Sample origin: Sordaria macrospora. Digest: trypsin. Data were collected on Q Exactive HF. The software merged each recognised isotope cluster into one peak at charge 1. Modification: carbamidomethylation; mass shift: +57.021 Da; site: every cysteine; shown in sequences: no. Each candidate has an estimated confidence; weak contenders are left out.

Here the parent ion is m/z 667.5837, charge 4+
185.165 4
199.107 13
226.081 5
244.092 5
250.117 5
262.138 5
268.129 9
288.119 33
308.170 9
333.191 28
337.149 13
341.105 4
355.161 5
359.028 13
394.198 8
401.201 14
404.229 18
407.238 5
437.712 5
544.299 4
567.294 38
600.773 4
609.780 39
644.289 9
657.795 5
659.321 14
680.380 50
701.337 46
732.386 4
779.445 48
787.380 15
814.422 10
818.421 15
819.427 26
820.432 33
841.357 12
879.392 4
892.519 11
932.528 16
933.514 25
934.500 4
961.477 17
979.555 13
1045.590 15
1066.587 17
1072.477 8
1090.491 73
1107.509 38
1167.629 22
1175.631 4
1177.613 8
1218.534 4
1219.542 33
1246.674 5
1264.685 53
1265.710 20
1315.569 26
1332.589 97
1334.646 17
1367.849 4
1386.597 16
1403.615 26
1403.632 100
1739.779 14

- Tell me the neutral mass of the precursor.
  Evaluating 4 × (m/z − 1.00728) gives 2666.306 Da.

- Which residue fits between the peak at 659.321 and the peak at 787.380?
  Measured gap 128.059 versus residue mass 128.059: a match to glutamine (Q).

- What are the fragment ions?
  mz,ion
1403.632,b13
1332.589,b12
1090.491,b10
1264.685,y11
680.380,y5
779.445,y6
609.780,b11^2
567.294,y4
333.191,y2
1315.569,b12-NH3
1167.629,y10
404.229,y3
1066.587,y9
1386.597,b13-NH3
787.380,b7
659.321,b6
979.555,y8
199.107,internal PT
892.519,y7
308.170,b3
1072.477,b10-H2O
394.198,b7^2
244.092,internal DQ
1246.674,y11-H2O
657.795,b12-H2O^2
437.712,b8^2
407.238,b4
544.299,b5
600.773,b11-H2O^2
1218.534,b11
879.392,b17-H2O^2

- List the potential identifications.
  LGHVHDQSTDQNAPTSSLVLYAWK (0.99)

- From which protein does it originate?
  Uncharacterized protein (SMACR_06085, A0A8S8ZPP3), residues 161 to 184.

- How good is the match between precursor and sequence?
  Theoretical m/z 667.5845; mass error -1.2 ppm.

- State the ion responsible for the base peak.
  m/z 1403.632 is assigned as b13, that is, the first 13 residues (LGHVHDQSTDQNA), charge 1+.

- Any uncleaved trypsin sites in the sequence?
  None were missed.